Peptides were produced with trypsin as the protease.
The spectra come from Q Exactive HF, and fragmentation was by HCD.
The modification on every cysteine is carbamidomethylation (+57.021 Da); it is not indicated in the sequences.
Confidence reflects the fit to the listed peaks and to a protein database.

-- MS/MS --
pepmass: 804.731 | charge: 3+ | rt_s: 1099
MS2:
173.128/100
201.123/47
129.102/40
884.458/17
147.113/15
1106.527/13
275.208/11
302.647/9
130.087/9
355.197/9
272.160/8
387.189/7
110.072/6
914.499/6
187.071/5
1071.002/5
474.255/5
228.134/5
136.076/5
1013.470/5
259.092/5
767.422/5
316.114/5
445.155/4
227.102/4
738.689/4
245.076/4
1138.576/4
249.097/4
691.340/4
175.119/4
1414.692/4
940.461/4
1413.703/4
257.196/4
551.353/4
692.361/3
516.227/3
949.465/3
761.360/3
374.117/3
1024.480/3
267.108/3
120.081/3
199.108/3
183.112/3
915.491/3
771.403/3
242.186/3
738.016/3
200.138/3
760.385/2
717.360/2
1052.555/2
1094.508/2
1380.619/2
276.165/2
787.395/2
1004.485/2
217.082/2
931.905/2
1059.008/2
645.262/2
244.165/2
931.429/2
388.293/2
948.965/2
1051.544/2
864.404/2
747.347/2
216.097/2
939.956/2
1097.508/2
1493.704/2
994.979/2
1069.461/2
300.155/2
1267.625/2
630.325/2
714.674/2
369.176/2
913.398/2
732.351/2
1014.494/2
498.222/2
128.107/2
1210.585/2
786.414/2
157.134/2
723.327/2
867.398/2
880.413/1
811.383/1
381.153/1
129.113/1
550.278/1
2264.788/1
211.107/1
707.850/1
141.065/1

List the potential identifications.
SLADEEPEKFQSHFSEYIKK
ID confidence: 0.99
Other contenders: none found

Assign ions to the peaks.
m/z 110.072: H immonium
m/z 120.081: F immonium
m/z 129.102: y1-H2O
m/z 130.087: y1-NH3
m/z 136.076: Y immonium
m/z 147.113: y1
m/z 173.128: a2
m/z 183.112: b2-H2O
m/z 187.071: int. AD
m/z 199.108: int. EP-CO
m/z 201.123: b2
m/z 216.097: int. QS
m/z 217.082: int. SE
m/z 227.102: int. EP
m/z 242.186: int. IK
m/z 244.165: a3
m/z 245.076: int. DE
m/z 257.196: y2-H2O
m/z 259.092: int. EE
m/z 272.160: b3
m/z 275.208: y2
m/z 300.155: int. LAD
m/z 316.114: int. ADE
m/z 355.197: int. PEK
m/z 369.176: b4-H2O
m/z 374.117: int. DEE
m/z 387.189: b4
m/z 388.293: y3
m/z 445.155: int. ADEE
m/z 498.222: b5-H2O
m/z 516.227: b5
m/z 551.353: y4
m/z 630.325: int. PEKFQ
m/z 645.262: b6
m/z 738.016: y18^3+
m/z 767.422: y6
m/z 771.403: y12^2+
m/z 884.458: y14^2+
m/z 914.499: y7
m/z 931.429: b16^2+
m/z 939.956: y15-H2O^2+
m/z 940.461: y15-NH3^2+
m/z 948.965: y15^2+
m/z 949.465: y15^2+ isotope
m/z 1004.485: y16-H2O^2+
m/z 1051.544: y8
m/z 1052.555: y8 isotope
m/z 1071.002: y17^2+
m/z 1097.508: y18-H2O^2+
m/z 1106.527: y18^2+
m/z 1138.576: y9
m/z 1413.703: y11